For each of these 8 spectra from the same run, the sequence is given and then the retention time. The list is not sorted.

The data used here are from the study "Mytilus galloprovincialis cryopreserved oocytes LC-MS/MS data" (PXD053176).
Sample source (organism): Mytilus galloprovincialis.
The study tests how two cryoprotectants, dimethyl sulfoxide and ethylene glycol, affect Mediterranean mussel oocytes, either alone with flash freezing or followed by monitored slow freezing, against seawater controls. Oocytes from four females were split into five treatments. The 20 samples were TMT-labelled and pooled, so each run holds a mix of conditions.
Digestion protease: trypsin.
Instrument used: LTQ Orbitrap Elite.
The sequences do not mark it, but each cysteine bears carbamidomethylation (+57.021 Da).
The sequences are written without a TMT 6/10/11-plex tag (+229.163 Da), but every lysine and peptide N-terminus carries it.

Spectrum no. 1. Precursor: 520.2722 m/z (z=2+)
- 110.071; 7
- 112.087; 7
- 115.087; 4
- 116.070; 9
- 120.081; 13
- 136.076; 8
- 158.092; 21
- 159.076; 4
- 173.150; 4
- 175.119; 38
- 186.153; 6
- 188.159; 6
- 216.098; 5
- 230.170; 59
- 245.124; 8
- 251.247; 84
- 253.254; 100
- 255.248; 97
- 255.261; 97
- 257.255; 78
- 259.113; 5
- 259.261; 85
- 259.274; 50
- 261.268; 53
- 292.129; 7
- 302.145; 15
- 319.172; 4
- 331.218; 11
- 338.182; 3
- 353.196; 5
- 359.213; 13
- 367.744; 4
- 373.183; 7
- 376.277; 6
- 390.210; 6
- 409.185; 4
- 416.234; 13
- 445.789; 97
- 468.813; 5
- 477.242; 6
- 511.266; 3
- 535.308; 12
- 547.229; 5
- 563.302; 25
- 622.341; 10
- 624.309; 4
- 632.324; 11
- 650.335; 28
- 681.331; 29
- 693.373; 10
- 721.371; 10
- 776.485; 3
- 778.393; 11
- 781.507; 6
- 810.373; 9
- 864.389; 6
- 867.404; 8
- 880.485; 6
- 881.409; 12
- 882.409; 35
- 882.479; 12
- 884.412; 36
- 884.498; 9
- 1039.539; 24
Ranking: {"EGFSAGSR": "99%"}
Peak identities: 112.087 is imm(R-NH3), 120.081 is imm(F), 158.092 is y1-NH3, 175.119 is y1, 216.098 is int(SAG), 230.170 is tag ion, 245.124 is y2-NH3, 292.129 is int(GFS), 302.145 is y3-NH3, 319.172 is y3, 331.218 is a1, 359.213 is b1, 373.183 is y4-NH3, 390.210 is y4, 416.234 is b2, 477.242 is y5, 511.266 is parent-H2O++, 535.308 is a3, 563.302 is b3, 622.341 is a4, 624.309 is y6, 632.324 is b4-H2O, 650.335 is b4, 681.331 is y7, 693.373 is a5, 721.371 is b5, 778.393 is b6, 1039.539 is parent
Eluted at 53.0 min

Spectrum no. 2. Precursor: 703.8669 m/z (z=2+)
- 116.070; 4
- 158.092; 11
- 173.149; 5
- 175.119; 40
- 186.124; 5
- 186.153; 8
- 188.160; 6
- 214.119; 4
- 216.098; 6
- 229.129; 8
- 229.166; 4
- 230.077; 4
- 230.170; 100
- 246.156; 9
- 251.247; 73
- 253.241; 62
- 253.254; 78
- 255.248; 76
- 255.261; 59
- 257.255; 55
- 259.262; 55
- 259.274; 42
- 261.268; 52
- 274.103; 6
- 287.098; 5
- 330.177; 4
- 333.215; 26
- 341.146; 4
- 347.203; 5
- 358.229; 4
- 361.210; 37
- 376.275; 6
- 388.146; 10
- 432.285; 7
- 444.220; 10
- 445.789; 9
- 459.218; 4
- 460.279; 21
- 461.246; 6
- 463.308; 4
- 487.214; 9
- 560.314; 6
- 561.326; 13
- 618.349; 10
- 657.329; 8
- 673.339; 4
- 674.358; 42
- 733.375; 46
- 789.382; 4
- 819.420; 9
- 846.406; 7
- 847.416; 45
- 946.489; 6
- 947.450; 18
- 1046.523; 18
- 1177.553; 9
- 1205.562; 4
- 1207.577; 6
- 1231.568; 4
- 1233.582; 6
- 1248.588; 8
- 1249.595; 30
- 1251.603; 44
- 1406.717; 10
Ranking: {"MVTGDNVNTAR": "99%"}
Peak identities: 158.092 is y1-NH3, 175.119 is y1, 229.129 is y2-NH3, 230.170 is tag ion, 246.156 is y2, 274.103 is int(TGD), 287.098 is int(GDN), 330.177 is y3-NH3, 333.215 is a1, 347.203 is y3, 361.210 is b1, 388.146 is int(TGDN), 432.285 is a2, 444.220 is y4-NH3, 460.279 is b2, 461.246 is y4, 560.314 is y5, 561.326 is b3, 618.349 is b4, 657.329 is y6-NH3, 674.358 is y6, 733.375 is b5, 789.382 is y7, 819.420 is a6, 846.406 is y8, 847.416 is b6, 946.489 is b7, 947.450 is y9, 1046.523 is y10, 1406.717 is parent
Eluted at 66.0 min

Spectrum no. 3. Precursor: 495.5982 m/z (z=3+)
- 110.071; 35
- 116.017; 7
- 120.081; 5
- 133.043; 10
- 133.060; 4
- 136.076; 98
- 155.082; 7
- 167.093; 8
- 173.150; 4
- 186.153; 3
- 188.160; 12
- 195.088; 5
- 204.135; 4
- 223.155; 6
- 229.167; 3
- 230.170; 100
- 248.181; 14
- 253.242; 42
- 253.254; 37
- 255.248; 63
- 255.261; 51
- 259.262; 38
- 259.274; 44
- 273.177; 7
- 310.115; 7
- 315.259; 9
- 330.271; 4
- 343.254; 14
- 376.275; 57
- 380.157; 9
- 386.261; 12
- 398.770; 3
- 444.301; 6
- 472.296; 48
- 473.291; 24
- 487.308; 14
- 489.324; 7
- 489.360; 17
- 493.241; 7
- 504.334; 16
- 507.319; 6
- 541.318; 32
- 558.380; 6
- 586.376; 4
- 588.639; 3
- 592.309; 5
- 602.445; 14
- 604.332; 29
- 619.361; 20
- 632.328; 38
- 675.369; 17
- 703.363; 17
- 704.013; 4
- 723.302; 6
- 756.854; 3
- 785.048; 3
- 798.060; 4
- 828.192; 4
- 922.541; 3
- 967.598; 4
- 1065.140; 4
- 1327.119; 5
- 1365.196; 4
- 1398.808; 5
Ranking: {"IECAYDQK": "99%"}
Peak identities: 133.043 is imm(C(cam)), 136.076 is imm(Y), 230.170 is tag ion, 315.259 is a1, 343.254 is b1, 376.275 is y1, 444.301 is a2, 472.296 is b2, 487.308 is y2-NH3, 504.334 is y2, 604.332 is a3, 619.361 is y3, 632.328 is b3, 675.369 is a4, 703.363 is b4
Eluted at 87.6 min

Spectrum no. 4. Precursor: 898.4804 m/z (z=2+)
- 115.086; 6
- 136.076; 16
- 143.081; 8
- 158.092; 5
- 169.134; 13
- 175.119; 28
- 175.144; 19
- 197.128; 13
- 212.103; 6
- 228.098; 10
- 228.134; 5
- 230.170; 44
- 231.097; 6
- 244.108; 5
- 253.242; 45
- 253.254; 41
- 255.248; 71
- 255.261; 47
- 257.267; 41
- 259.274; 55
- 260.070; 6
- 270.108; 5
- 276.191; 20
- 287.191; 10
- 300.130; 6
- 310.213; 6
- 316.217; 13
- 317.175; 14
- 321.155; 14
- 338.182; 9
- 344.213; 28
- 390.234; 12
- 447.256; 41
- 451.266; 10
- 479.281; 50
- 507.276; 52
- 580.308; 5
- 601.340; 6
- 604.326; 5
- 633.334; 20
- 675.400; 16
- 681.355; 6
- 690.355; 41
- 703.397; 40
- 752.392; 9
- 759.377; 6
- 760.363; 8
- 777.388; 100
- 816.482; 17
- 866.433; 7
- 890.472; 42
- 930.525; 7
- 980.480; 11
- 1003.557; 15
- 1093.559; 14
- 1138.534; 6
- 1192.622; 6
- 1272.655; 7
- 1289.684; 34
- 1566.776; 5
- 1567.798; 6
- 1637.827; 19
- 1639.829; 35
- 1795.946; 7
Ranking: {"GGYPVLNNATEIYR": "99%"}
Peak identities: 136.076 is imm(Y), 158.092 is y1-NH3, 175.119 is y1, 230.170 is tag ion, 287.191 is b1, 300.130 is int(NNA), 310.213 is int(PVL), 316.217 is a2, 321.155 is y2-NH3, 338.182 is y2, 344.213 is b2, 451.266 is y3, 479.281 is a3, 507.276 is b3, 580.308 is y4, 604.326 is b4, 675.400 is a5, 681.355 is y5, 703.397 is b5, 752.392 is y6, 816.482 is b6, 866.433 is y7, 930.525 is b7, 980.480 is y8, 1093.559 is y9, 1192.622 is y10, 1272.655 is y11-NH3, 1289.684 is y11, 1795.946 is parent
Eluted at 118.8 min

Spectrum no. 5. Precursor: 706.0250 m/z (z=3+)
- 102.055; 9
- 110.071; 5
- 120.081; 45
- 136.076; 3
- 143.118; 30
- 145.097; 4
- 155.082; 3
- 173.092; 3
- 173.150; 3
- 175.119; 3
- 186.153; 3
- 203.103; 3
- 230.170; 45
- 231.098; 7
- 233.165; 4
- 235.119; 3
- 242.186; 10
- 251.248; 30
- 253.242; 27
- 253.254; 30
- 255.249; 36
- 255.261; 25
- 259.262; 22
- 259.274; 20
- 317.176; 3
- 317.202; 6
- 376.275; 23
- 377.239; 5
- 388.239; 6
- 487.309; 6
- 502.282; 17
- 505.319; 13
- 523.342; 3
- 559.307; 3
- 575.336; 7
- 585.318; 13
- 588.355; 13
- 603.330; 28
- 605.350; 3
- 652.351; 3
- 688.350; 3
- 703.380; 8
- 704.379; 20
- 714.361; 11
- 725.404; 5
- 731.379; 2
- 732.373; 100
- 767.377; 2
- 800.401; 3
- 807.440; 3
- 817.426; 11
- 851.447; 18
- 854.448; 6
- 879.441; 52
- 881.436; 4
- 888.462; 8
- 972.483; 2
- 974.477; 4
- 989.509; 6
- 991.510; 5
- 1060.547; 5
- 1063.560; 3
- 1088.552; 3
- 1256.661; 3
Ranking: {"SANTEFIATANDM[+15.9949]EK": "99%"}
Peak identities: 102.055 is imm(E), 120.081 is imm(F), 145.097 is int(AT-CO), 155.082 is int(AT-H2O), 173.092 is int(AT), 203.103 is int(TE-CO), 230.170 is tag ion, 231.098 is int(TE), 317.202 is b1, 376.275 is y1, 388.239 is b2, 487.309 is y2-H2O, 502.282 is b3, 505.319 is y2, 575.336 is a4, 585.318 is b4-H2O, 588.355 is y3-CH4SO, 603.330 is b4, 652.351 is y3, 703.380 is y4-CH4SO, 704.379 is a5, 714.361 is b5-H2O, 732.373 is b5, 767.377 is y4, 817.426 is y5-CH4SO, 851.447 is a6, 879.441 is b6, 888.462 is y6-CH4SO, 989.509 is y7-CH4SO, 1060.547 is y8-CH4SO, 1063.560 is b8
Eluted at 97.6 min

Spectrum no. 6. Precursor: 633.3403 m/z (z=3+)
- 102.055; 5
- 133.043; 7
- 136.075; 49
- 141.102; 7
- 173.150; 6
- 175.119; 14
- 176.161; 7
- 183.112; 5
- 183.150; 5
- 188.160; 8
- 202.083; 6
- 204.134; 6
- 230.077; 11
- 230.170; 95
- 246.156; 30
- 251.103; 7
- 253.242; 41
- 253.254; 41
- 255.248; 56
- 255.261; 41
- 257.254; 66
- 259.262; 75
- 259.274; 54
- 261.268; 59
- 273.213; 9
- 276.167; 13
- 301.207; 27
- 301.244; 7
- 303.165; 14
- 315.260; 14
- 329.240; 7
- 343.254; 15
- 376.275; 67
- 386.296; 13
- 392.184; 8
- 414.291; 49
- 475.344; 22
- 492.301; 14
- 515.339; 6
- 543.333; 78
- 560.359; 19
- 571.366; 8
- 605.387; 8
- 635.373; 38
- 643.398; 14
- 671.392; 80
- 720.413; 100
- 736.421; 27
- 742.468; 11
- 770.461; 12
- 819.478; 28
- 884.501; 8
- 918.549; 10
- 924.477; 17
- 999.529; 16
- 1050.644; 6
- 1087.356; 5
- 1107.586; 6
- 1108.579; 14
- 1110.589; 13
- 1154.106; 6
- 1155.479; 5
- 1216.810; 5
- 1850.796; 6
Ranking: {"AIEQVNDYTCVK": "99%"}
Peak identities: 102.055 is imm(E), 133.043 is imm(C(cam)), 136.075 is imm(Y), 230.170 is tag ion, 273.213 is a1, 301.207 is b1, 376.275 is y1, 386.296 is a2, 414.291 is b2, 475.344 is y2, 515.339 is a3, 543.333 is b3, 635.373 is y3, 643.398 is a4, 671.392 is b4, 736.421 is y4, 742.468 is a5, 770.461 is b5, 884.501 is b6, 999.529 is b7
Eluted at 106.8 min

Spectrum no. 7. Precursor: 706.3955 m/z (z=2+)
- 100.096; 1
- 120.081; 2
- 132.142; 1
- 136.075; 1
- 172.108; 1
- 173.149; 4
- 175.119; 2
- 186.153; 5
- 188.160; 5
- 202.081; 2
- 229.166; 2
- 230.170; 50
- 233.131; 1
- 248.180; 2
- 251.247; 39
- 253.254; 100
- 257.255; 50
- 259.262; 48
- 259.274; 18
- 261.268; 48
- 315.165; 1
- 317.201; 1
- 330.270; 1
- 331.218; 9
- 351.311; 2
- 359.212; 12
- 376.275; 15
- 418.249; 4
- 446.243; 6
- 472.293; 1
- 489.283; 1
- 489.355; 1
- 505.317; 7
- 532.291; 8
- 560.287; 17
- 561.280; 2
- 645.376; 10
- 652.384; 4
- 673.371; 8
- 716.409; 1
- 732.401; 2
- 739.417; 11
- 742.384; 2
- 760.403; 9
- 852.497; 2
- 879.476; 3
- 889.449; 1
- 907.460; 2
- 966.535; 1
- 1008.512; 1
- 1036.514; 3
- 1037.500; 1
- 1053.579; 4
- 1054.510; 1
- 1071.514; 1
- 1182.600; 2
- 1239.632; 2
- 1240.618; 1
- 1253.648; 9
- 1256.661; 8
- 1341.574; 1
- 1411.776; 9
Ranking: {"ESNISFEK": "99%"}
Peak identities: 120.081 is imm(F), 230.170 is tag ion, 315.165 is int(SNI), 331.218 is a1, 359.212 is b1, 376.275 is y1, 418.249 is a2, 446.243 is b2, 505.317 is y2, 532.291 is a3, 560.287 is b3, 645.376 is a4, 652.384 is y3, 673.371 is b4, 739.417 is y4, 760.403 is b5, 852.497 is y5, 966.535 is y6, 1008.512 is a7, 1036.514 is b7, 1053.579 is y7, 1411.776 is parent
Eluted at 94.0 min

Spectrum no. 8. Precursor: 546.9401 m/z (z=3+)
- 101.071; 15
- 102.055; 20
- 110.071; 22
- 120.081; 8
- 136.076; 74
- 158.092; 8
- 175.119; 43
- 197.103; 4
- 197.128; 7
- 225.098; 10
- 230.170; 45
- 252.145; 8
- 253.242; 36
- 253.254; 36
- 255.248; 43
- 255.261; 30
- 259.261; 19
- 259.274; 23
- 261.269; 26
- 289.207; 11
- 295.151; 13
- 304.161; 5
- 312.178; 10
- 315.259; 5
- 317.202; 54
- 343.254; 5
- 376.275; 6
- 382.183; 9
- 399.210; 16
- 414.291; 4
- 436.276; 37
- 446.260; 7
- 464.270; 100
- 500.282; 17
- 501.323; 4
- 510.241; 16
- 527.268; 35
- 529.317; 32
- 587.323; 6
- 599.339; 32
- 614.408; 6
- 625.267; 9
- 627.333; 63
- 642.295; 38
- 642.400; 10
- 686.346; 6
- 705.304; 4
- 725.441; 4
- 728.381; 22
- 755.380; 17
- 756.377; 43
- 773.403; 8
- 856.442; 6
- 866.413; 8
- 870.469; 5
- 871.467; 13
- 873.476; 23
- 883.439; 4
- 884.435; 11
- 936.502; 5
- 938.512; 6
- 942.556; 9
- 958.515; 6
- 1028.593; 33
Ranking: {"SFYEQLDQSHR": "99%"}
Peak identities: 101.071 is imm(Q), 102.055 is imm(E), 110.071 is imm(H), 120.081 is imm(F), 136.076 is imm(Y), 158.092 is y1-NH3, 175.119 is y1, 197.103 is int(SH-CO), 225.098 is int(SH), 230.170 is tag ion, 289.207 is a1, 295.151 is y2-NH3, 312.178 is y2, 317.202 is b1, 382.183 is y3-NH3, 399.210 is y3, 436.276 is a2, 446.260 is b2-H2O, 464.270 is b2, 510.241 is y4-NH3, 527.268 is y4, 599.339 is a3, 625.267 is y5-NH3, 627.333 is b3, 642.295 is y5, 728.381 is a4, 755.380 is y6, 756.377 is b4, 856.442 is a5, 883.439 is y7, 884.435 is b5
Eluted at 85.5 min